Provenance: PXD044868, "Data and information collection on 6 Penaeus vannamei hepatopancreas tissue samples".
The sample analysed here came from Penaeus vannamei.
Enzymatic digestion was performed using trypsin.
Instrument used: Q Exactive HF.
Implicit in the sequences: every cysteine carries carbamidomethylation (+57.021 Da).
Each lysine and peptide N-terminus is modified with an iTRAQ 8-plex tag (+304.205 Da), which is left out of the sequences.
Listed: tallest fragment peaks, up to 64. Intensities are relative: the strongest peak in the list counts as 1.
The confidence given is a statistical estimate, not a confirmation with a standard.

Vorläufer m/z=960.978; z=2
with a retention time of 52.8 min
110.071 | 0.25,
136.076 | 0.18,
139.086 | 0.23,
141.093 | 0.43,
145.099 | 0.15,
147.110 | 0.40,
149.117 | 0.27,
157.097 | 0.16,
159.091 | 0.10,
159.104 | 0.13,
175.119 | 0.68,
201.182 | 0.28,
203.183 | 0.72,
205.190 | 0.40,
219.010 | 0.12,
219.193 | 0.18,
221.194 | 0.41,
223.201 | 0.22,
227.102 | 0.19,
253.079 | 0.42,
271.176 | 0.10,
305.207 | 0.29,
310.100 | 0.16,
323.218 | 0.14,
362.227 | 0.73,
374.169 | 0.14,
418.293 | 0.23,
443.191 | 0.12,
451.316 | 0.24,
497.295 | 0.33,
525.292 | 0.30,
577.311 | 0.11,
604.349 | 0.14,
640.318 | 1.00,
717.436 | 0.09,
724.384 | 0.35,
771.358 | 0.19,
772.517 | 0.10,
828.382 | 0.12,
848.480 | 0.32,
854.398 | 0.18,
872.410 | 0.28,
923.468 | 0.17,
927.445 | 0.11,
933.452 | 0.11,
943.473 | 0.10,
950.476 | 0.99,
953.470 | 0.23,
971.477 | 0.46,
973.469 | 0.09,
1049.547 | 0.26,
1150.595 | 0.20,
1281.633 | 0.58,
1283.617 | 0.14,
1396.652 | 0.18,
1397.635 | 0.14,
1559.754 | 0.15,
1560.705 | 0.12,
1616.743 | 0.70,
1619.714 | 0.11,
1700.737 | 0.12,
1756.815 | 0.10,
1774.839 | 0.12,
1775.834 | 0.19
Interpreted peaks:
mz,ion
175.119,y1
577.311,y5
724.384,y6
950.476,y8
1049.547,y9
1150.595,y10
1281.633,y11
1396.652,y12
1559.754,y13
525.292,b2
640.318,b3
771.358,b4
872.410,b5
971.477,b6
271.176,y2-NH3
933.452,y8-NH3
854.398,b5-H2O
953.470,b6-H2O
497.295,a2
227.102,int. PE
374.169,int. PEF
136.076,imm. Y
Leading candidate: GYDMTVPEFSAMIR
Confidence: firm, 99%
Next best: n/a
Modifications: only the fixed ones | Formula: C78[13C]7H133N20[15N]O25S2 | Monoisotopic mass: 1919.9428 Da | Explained intensity: 42% | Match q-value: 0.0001 | Source protein: DUF885 domain-containing protein (C7M84_006195, A0A423TFI1) | Precursor neutral mass: 1919.941 Da | Cleavage: one end was not made by the enzyme | Stretches of unproven order: P7-E8, S10-I13